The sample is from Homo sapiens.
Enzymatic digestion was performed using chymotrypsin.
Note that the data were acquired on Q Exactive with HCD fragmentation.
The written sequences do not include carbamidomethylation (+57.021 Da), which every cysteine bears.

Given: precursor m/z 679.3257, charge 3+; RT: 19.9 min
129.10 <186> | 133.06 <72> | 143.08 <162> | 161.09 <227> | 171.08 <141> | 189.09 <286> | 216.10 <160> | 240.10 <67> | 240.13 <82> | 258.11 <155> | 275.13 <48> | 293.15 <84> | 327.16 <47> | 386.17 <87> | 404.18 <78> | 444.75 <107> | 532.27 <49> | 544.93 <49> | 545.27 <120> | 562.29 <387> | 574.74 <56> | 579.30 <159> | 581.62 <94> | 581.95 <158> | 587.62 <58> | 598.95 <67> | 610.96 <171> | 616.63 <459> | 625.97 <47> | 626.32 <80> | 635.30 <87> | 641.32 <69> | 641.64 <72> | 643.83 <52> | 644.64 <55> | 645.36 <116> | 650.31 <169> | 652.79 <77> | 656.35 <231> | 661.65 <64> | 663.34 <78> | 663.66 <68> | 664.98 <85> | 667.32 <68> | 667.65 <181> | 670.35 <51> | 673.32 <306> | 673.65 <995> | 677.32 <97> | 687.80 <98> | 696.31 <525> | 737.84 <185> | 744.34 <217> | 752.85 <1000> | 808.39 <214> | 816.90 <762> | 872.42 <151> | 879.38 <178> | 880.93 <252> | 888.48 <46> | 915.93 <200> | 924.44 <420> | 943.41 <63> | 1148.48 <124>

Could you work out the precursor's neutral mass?
Subtract 1.00728 from the m/z and multiply the result by 3: 2034.955 Da.

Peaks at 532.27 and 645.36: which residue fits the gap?
With a residue mass of 113.08, leucine or isoleucine (L/I) matches the gap of 113.09.

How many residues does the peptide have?
Its length is 19 residues.

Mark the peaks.
mz,ion
133.06,y1
161.09,a2
171.08,b2-H2O
189.09,b2
216.10,int. SQ
258.11,b3-H2O
386.17,b4-H2O
404.18,b4
444.75,b8²⁺
532.27,b5
545.27,y5-NH3
562.29,y5
574.74,y11²⁺
579.30,b11²⁺
587.62,y16³⁺
616.63,y17³⁺
645.36,b6
650.31,y18³⁺
652.79,y12²⁺
673.32,parent-H2O³⁺
673.65,parent-NH3³⁺
677.32,y6
687.80,y13-NH3²⁺
696.31,y13²⁺
737.84,b14²⁺
744.34,y14-NH3²⁺
752.85,y14²⁺
808.39,y15-NH3²⁺
816.90,y15²⁺
872.42,y16-NH3²⁺
879.38,y8
880.93,y16²⁺
888.48,b8
915.93,y17-NH3²⁺
924.44,y17²⁺
1148.48,y11

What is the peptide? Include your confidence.
- STSQKISRPGDSDDSRSVN - 99%